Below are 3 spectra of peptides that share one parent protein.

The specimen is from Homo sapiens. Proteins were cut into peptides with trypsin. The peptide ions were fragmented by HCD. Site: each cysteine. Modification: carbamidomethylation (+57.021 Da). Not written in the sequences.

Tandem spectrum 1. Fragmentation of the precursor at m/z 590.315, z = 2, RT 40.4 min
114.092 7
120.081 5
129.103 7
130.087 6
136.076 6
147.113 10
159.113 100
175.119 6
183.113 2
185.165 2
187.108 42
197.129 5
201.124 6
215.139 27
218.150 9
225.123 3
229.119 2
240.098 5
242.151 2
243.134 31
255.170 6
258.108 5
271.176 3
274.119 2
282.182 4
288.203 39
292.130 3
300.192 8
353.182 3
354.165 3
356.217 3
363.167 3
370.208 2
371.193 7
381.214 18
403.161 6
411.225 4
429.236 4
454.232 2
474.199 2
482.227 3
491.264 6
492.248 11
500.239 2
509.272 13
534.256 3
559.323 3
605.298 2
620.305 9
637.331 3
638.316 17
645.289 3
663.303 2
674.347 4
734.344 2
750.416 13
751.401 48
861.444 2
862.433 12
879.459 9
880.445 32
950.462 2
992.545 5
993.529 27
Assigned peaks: 147.113 y1 +K, 218.150 y2 +A, 381.214 y3 +Y, 509.272 y4 +Q, 638.316 y5 +Q(+0.98), 751.401 y6 +L, 880.445 y7 +E, 993.529 y8 +I, 187.108 b2 +SV, 300.192 b3 +I, 429.236 b4 +E, 129.103 y1-H2O, 130.087 y1-NH3, 201.124 y2-NH3, 491.264 y4-H2O, 492.248 y4-NH3, 862.433 y7-H2O, 282.182 b3-H2O, 411.225 b4-H2O, 159.113 a2, 215.139 internal IE-CO, 225.123 internal IE-H2O, 243.134 internal IE, 258.108 internal Q(+0.98)Q, 292.130 internal QY, 356.217 internal IEL, 363.167 internal QYA, 371.193 internal LQ(+0.98)Q, 500.239 internal ELQ(+0.98)Q, 534.256 internal LQ(+0.98)QY, 136.076 immonium Y
First choice: SVIELQ(+0.98)QYAK
ID confidence: 0.99
Also possible: n/a

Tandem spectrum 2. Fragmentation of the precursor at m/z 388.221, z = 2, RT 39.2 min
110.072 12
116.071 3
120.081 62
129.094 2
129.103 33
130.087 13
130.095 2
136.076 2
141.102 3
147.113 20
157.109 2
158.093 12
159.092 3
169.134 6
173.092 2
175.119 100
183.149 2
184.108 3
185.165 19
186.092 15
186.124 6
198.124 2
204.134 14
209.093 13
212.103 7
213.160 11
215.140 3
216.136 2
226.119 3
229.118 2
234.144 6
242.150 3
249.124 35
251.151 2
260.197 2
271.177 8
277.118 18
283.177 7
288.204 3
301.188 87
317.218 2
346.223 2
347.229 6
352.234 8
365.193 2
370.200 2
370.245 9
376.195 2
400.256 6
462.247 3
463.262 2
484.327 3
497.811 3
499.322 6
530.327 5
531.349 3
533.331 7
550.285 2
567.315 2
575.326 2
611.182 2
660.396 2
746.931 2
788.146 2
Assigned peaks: 147.113 y1 +K, 204.134 y2 +G, 301.188 y3 +P, 400.256 y4 +V, 499.322 y5 +V, 277.118 b2 +FE, 129.103 y1-H2O, 130.087 y1-NH3, 186.124 y2-H2O, 283.177 y3-H2O, 249.124 a2, 229.118 internal EV, 120.081 immonium F
First choice: FEVVPGK
ID confidence: 0.98
Also possible: n/a

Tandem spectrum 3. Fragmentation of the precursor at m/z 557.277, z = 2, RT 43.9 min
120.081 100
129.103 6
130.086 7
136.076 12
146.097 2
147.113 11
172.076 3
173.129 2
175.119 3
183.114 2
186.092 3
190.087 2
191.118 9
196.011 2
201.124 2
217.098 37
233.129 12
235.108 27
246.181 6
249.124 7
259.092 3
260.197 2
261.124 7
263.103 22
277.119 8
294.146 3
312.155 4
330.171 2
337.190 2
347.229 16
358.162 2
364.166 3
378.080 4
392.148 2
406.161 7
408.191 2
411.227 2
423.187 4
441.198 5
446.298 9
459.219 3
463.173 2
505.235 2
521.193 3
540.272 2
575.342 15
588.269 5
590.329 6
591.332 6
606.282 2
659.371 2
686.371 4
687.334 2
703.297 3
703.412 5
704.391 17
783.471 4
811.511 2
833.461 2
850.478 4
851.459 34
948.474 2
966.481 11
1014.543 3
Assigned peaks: 147.113 y1 +K, 246.181 y2 +V, 347.229 y3 +T, 446.298 y4 +V, 575.342 y5 +Q(+0.98), 704.391 y6 +E, 851.459 y7 +F, 966.481 y8 +D, 263.103 b2 +FD, 129.103 y1-H2O, 130.086 y1-NH3, 686.371 y6-H2O, 948.474 y8-H2O, 235.108 a2, 173.129 internal VT-CO, 183.114 internal VT-H2O, 201.124 internal VT, 249.124 internal FE-CO, 259.092 internal EQ(+0.98), 277.119 internal FE, 358.162 internal EQ(+0.98)V, 392.148 internal DFE, 406.161 internal FEQ(+0.98), 521.193 internal DFEQ(+0.98), 120.081 immonium F
First choice: FDFEQ(+0.98)VTVK
ID confidence: 0.99
Also possible: n/a
Further peaks fit a co-eluting peptide: PYFLGTGSIR [z=2] - 175.119 y1, 261.124 b2, 408.191 b3, 590.329 y6, 703.412 y7, 850.478 y8

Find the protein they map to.
Microprocessor complex subunit DGCR8 (DGCR8, Q8WYQ5).

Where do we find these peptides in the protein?
FDFEQVTVK (448-456), FEVVPGK (641-647), SVIELQQYAK (714-723).

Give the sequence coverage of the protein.
Out of 773 residues, 26; that is 3%.